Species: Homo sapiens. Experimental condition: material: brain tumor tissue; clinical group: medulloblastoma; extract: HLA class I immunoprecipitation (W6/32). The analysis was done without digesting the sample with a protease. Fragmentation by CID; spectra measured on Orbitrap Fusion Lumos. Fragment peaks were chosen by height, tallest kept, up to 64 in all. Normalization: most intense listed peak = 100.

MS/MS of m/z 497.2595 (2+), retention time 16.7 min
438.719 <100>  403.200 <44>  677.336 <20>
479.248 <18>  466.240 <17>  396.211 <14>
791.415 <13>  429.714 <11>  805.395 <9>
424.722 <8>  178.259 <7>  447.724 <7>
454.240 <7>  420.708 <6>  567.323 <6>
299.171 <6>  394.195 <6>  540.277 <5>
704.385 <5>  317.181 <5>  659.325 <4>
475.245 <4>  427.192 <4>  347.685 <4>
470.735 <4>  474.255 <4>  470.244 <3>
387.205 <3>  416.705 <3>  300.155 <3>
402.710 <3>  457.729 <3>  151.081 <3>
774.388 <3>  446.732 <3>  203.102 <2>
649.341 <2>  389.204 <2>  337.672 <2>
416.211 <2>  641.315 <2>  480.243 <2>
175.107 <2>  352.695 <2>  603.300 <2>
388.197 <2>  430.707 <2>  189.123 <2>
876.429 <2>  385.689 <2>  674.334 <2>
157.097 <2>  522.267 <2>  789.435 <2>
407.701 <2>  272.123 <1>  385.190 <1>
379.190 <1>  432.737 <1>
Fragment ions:
189.123  y2 +AV
317.181  y3 +Q
454.240  y4 +H
567.323  y5 +L
704.385  y6 +H
352.695  y6^2
791.415  y7 +S
396.211  y7^2
446.732  y8^2 +T
203.102  b2 +TT
427.192  b4 +SH
540.277  b5 +L
677.336  b6 +H
805.395  b7 +Q
403.200  b7^2
876.429  b8 +A
438.719  b8^2
299.171  y3-H2O
300.155  y3-NH3
774.388  y7-NH3
387.205  y7-H2O^2
272.123  b3-H2O
522.267  b5-H2O
659.325  b6-H2O
394.195  b7-H2O^2
429.714  b8-H2O^2
175.107  a2
649.341  a6
Sequence: TTSHLHQAV
Confidence: 99%
PTMs: none
Theoretical neutral mass: 992.5039 Da
Intensity explained: 70%
Protein match: Cytochrome b-c1 complex subunit 2, mitochondrial (UQCRC2, P22695)
Precursor neutral mass: 992.504 Da
Order taken from the database: none